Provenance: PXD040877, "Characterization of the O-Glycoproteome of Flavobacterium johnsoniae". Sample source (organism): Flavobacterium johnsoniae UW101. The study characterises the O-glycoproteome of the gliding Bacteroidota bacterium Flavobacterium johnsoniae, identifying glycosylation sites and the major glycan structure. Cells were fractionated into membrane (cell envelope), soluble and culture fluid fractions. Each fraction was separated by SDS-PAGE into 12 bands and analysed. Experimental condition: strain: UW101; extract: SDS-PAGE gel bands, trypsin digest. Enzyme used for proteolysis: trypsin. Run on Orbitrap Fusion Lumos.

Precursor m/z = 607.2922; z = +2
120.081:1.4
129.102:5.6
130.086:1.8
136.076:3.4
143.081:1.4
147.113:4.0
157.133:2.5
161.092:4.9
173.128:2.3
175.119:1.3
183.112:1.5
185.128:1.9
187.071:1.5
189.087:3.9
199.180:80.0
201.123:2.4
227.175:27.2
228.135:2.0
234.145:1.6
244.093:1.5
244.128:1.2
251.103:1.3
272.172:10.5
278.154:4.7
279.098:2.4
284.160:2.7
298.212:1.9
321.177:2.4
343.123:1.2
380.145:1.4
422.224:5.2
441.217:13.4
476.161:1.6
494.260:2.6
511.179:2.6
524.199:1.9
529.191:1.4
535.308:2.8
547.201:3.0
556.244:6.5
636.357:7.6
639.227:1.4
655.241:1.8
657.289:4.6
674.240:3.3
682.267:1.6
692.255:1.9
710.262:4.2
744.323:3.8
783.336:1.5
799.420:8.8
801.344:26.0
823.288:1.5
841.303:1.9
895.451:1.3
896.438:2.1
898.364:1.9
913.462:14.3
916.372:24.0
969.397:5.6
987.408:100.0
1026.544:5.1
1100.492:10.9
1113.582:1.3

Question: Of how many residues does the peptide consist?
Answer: The peptide has 11 residues.

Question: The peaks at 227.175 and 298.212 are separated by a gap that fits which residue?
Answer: With a residue mass of 71.037, alanine (A) matches the gap of 71.037.

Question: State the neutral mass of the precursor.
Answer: It is 1212.570 Da, since (m/z − 1.00728) × 2 gives that value.

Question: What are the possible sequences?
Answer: IIADGSTDYMK
Confidence in the match: high, 99%
Runners-up: n/a

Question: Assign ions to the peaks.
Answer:
129.10 y1-H2O
130.09 y1-NH3
136.08 immonium Y
147.11 y1
157.13 int IA-CO
185.13 int IA
187.07 int AD
199.18 a2
227.18 b2
244.09 int ADG
251.10 int DY-CO
278.15 y2
279.10 int DY
298.21 b3
380.15 int TDY
441.22 y3
556.24 y4
657.29 y5
744.32 y6
783.34 y7-H2O
801.34 y7
898.36 y8-H2O
916.37 y8
969.40 y9-H2O
987.41 y9
1100.49 y10
Probably co-isolated: TSLNYTITSSK/2 at m/z 607.82, with b2 189.09, y2 234.15, y3 321.18, y4 422.22, y5 535.31, y6 636.36, y7 799.42, y8 913.46, y9 1026.54, y10 1113.58